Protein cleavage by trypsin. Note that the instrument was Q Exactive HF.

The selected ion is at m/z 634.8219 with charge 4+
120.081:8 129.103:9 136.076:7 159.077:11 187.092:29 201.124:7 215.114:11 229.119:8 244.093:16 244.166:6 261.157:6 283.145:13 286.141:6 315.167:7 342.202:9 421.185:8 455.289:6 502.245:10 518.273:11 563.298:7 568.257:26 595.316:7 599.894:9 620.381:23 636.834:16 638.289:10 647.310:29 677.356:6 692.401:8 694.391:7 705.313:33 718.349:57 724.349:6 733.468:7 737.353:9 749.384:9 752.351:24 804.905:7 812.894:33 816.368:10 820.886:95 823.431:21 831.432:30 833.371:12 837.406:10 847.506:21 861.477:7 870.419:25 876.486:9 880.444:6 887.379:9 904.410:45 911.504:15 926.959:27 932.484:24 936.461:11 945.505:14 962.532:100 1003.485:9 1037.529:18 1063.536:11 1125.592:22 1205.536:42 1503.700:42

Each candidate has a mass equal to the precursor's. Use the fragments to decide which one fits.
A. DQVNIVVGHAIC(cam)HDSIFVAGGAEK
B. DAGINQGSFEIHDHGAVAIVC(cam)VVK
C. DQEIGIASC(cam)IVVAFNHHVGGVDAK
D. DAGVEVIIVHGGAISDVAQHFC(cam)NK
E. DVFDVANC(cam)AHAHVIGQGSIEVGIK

Result: D, DAGVEVIIVHGGAISDVAQHFC(cam)NK. The b and y ions that match come to 2 for A, 1 for B, 1 for C, 15 for D and 2 for E.

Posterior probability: 99%
Interpreted peaks: y2+ 261.157, y3+ 421.185, y4+ 568.257, y5+ 705.313, y6+ 833.371, y7+ 904.410, y8+ 1003.485, y8++ 502.245, y10+ 1205.536, y14+ 1503.700, y14++ 752.351, y15++ 820.886, y16++ 870.419, y17++ 926.959, b3+ 244.093, y1-H2O+ 129.103, y7-NH3+ 887.379, a2+ 159.077, GVE internal 286.141, EVI internal 342.202, EVII internal 455.289, immonium F 120.081